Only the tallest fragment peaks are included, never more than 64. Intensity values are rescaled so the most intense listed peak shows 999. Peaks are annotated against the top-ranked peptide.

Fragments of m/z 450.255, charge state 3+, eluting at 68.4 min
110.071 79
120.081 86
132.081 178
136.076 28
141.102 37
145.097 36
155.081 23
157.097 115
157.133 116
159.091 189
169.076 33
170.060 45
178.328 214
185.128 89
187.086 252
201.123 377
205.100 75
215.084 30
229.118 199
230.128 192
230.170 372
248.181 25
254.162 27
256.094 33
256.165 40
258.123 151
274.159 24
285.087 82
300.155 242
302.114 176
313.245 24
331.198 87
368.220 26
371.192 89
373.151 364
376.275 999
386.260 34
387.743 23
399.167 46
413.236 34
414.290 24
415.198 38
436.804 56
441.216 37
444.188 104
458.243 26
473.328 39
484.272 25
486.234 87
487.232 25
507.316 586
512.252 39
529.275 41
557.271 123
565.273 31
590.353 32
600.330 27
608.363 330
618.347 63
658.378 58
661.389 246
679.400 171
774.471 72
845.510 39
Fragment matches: y1 +K(tmt) at 376.28, y2 +M at 507.32, y2++ at 254.16, y3 +T at 608.36, y4 +A at 679.40, b2 +AW at 258.12, b3 +D at 373.15, b4 +I at 486.23, b5 +A at 557.27, y3-H2O at 590.35, y4-H2O at 661.39, y4-H2O++ at 331.20, y5-H2O at 774.47, y5-H2O++ at 387.74, y6-H2O at 845.51, a2 at 230.13, a4 at 458.24, a5 at 529.28, internal IA-CO at 157.13, internal IA at 185.13, internal DI-CO at 201.12, internal DI at 229.12, internal AIA at 256.17, internal DIA at 300.16, internal WD at 302.11, internal DIAI at 413.24, internal WDI at 415.20, imm(W) at 159.09, tag ion at 230.17
ID: AWDIAIATMK(tmt) (99%)
Chemical formula: C59[13C]4H102N13[15N]O16S
Calculated monoisotopic mass: 1347.7423 Da
Explained intensity: 72%
Organism: Homo sapiens
Neutral mass: 1347.743 Da

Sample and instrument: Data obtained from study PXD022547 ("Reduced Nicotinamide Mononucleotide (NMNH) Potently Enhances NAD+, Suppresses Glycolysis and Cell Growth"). Source organism: Homo sapiens. The proteins had been digested by trypsin. The instrument was Orbitrap Fusion Lumos, and the fragmentation method was HCD.